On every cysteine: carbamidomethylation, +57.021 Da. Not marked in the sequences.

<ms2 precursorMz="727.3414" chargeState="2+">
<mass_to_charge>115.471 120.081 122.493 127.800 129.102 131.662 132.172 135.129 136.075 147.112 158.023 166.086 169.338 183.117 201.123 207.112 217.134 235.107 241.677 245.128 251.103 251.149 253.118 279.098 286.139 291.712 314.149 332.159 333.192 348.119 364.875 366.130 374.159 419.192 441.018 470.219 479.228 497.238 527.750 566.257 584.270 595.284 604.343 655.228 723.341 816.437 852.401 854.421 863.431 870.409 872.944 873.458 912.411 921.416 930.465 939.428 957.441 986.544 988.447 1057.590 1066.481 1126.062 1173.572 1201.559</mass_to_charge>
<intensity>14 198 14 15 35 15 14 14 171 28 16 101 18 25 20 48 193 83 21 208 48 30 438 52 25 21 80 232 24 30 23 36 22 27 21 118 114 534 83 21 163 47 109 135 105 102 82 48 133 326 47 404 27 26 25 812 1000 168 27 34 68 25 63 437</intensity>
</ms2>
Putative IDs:
1. LHTQDQFSPFSF - 99%
Molecular formula: C68H92N16O20
Calculated monoisotopic mass: 1452.6674 Da
Mass error: +0.6 ppm
Matched intensity: 72%
Backbone bonds with an ion: 8 of 11
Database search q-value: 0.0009
Source protein: Methylcrotonoyl-CoA carboxylase subunit alpha, mitochondrial (Mccc1, Q99MR8)
Taxon: Mus musculus
Marked peaks:
- 957.441: b8
- 939.428: b8-H2O
- 497.238: y4
- 253.118: y2
- 1201.559: b10
- 870.409: b7
- 332.159: internal FSP
- 245.128: internal PF
- 120.081: Imm-F
- 217.134: internal PF-CO
- 584.270: y5
- 470.219: b8-H2O++
- 479.228: b8++
- 723.341: b6
- 166.086: y1
- 235.107: y2-H2O
- 527.750: b9++
- 852.401: b7-H2O
- 314.149: internal FSP-H2O
- 1173.572: a10
- 595.284: b5
- 251.149: b2
- 419.192: internal SPFS
- 566.257: y5-H2O

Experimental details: Biological source: Mus musculus. Sample conditions: material: CD4+ effector T cells; extract: Strep-Tactin affinity purification of PD-1 complexes. For digestion, trypsin was used. Instrument: Orbitrap Fusion Lumos. Where isotope peaks gave a fragment's charge, it was converted to its singly charged m/z.